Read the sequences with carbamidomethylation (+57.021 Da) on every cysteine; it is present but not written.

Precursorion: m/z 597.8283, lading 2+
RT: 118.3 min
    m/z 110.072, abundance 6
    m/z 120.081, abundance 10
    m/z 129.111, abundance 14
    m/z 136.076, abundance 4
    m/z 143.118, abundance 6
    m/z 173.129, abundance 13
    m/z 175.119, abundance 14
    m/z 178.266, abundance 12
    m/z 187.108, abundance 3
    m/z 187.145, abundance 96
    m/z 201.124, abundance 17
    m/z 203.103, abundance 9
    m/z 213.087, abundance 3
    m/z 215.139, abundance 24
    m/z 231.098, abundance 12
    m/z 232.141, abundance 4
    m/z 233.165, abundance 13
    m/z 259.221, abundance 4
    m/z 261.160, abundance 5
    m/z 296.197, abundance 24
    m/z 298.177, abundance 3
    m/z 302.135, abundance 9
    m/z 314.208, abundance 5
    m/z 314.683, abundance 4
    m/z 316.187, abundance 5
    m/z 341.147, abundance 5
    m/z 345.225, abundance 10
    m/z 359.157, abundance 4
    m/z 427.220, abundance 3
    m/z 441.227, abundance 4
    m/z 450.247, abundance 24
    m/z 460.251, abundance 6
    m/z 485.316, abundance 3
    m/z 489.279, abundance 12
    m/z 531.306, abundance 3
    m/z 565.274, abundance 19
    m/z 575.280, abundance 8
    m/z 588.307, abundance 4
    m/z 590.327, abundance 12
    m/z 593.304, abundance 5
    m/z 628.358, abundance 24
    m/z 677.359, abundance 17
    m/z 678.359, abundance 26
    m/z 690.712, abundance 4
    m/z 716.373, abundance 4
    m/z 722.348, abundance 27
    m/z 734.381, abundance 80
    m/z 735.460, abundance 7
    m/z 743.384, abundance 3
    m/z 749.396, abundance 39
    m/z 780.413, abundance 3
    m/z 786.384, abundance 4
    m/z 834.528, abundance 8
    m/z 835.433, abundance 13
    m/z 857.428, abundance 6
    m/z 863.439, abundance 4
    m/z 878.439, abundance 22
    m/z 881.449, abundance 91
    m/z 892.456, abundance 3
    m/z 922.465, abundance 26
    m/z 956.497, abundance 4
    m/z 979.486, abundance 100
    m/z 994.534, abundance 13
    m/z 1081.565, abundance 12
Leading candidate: LSIFGSTGSIGR (prob. 0.99)
Molecular formula: C52H87N15O17
Calculated monoisotopic mass: 1193.6404 Da
Mass error: +1.3 ppm
Matched intensity: 35%
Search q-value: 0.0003
Organism: Rhizobium etli
Observed mass: 1193.642 Da
Order not fixed by the main ion series: G8-S9
Marked peaks:
    m/z 110.072, abundance 6, label unknown
    m/z 120.081, abundance 10, label imm. F
    m/z 129.111, abundance 14, label unknown
    m/z 136.076, abundance 4, label unknown
    m/z 143.118, abundance 6, label unknown
    m/z 173.129, abundance 13, label a2+
    m/z 175.119, abundance 14, label y1+
    m/z 178.266, abundance 12, label unknown
    m/z 187.108, abundance 3, label unknown
    m/z 187.145, abundance 96, label unknown
    m/z 201.124, abundance 17, label b2+
    m/z 203.103, abundance 9, label unknown
    m/z 213.087, abundance 3, label unknown
    m/z 215.139, abundance 24, label unknown
    m/z 231.098, abundance 12, label unknown
    m/z 232.141, abundance 4, label y2+
    m/z 233.165, abundance 13, label unknown
    m/z 259.221, abundance 4, label unknown
    m/z 261.160, abundance 5, label unknown
    m/z 296.197, abundance 24, label b3-H2O+
    m/z 298.177, abundance 3, label unknown
    m/z 302.135, abundance 9, label unknown
    m/z 314.208, abundance 5, label b3+
    m/z 314.683, abundance 4, label unknown
    m/z 316.187, abundance 5, label unknown
    m/z 341.147, abundance 5, label unknown
    m/z 345.225, abundance 10, label y3+
    m/z 359.157, abundance 4, label unknown
    m/z 427.220, abundance 3, label unknown
    m/z 441.227, abundance 4, label y9++
    m/z 450.247, abundance 24, label unknown
    m/z 460.251, abundance 6, label unknown
    m/z 485.316, abundance 3, label unknown
    m/z 489.279, abundance 12, label y5+
    m/z 531.306, abundance 3, label unknown
    m/z 565.274, abundance 19, label unknown
    m/z 575.280, abundance 8, label unknown
    m/z 588.307, abundance 4, label unknown
    m/z 590.327, abundance 12, label y6+
    m/z 593.304, abundance 5, label unknown
    m/z 628.358, abundance 24, label unknown
    m/z 677.359, abundance 17, label y7+
    m/z 678.359, abundance 26, label unknown
    m/z 690.712, abundance 4, label unknown
    m/z 716.373, abundance 4, label y8-H2O+
    m/z 722.348, abundance 27, label unknown
    m/z 734.381, abundance 80, label y8+
    m/z 735.460, abundance 7, label unknown
    m/z 743.384, abundance 3, label unknown
    m/z 749.396, abundance 39, label unknown
    m/z 780.413, abundance 3, label unknown
    m/z 786.384, abundance 4, label unknown
    m/z 834.528, abundance 8, label unknown
    m/z 835.433, abundance 13, label unknown
    m/z 857.428, abundance 6, label unknown
    m/z 863.439, abundance 4, label y9-H2O+
    m/z 878.439, abundance 22, label unknown
    m/z 881.449, abundance 91, label y9+
    m/z 892.456, abundance 3, label unknown
    m/z 922.465, abundance 26, label unknown
    m/z 956.497, abundance 4, label unknown
    m/z 979.486, abundance 100, label unknown
    m/z 994.534, abundance 13, label y10+
    m/z 1081.565, abundance 12, label y11+
Apparently also in the isolation window: TITEALDGFAR (2+, m/z 597.31): b2+ 215.139, b3+ 316.187, y4+ 450.247, y5+ 565.274, y6+ 678.359, y7+ 749.396, y8+ 878.439, y9+ 979.486

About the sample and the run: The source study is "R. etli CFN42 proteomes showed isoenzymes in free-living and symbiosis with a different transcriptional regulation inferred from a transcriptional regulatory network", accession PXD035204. Organism: Rhizobium etli CFN 42. The sample: strain: CFN42; material: free-living cells; setting: free-living culture; time: 6 h growth; medium: minimal medium with ammonium chloride and succinate. Peptides were produced with trypsin as the protease. Fragmentation was carried out by HCD, with LTQ as the instrument.